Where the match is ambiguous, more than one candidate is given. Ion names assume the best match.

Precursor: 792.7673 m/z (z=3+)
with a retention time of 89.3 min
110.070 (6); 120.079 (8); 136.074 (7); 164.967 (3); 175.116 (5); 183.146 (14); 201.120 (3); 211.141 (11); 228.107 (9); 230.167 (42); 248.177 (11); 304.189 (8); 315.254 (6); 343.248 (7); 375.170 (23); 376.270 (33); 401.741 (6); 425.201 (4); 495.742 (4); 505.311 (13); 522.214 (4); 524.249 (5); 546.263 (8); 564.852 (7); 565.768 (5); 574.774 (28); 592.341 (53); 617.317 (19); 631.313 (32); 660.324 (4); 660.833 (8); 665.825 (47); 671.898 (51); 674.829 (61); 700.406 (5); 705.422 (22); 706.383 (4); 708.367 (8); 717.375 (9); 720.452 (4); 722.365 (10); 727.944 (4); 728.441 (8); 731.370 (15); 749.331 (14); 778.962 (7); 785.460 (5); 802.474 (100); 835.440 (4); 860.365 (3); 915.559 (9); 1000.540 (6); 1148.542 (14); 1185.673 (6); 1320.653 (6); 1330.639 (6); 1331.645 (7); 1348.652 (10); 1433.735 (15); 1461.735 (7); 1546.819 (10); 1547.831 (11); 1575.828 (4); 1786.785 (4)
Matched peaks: no ion series assigned
Peptide matches: not identified
Precursor neutral mass: 2375.280 Da

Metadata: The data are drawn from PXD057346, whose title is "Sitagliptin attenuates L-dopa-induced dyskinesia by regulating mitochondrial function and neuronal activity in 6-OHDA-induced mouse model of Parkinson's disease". The sample is from Mus musculus. Recorded for this sample: run type: fraction series; material: striatum; mixed conditions: vehicle + L-dopa and sitagliptin + L-dopa; fraction: fraction 07. The protease here was trypsin. The mass spectrometer used was Orbitrap Exploris 240, with HCD as the fragmentation method.